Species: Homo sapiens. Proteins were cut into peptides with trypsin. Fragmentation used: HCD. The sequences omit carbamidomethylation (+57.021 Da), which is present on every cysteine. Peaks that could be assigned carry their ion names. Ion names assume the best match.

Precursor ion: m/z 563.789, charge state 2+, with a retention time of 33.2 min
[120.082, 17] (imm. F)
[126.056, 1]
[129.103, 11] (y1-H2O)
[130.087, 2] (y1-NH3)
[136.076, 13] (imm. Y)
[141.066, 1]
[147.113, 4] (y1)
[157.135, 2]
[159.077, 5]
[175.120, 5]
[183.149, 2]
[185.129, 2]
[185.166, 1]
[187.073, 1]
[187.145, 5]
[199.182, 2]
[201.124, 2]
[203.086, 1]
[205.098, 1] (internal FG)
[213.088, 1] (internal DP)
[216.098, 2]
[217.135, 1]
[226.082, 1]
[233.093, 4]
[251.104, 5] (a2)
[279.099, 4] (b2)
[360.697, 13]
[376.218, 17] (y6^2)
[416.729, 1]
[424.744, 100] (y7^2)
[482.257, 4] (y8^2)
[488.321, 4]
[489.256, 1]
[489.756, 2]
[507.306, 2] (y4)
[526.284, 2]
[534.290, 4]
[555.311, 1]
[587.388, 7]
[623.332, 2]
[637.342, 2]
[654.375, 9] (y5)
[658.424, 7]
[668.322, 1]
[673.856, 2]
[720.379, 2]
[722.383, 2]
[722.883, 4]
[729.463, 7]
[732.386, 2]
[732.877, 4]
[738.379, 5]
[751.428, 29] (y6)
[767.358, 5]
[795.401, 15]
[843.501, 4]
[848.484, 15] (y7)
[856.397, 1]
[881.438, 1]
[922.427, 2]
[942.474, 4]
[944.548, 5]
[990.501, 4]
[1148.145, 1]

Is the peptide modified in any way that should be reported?
No, there is none to report.

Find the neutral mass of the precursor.
1125.563 Da. Working: subtract the proton mass 1.00728 from the m/z, then multiply by 2.

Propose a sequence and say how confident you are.
#1 YDPPFGFRK (confidence 99%)

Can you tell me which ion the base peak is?
m/z 424.744 is due to y7^2, that is, the last 7 residues (PPFGFRK), charge 2+.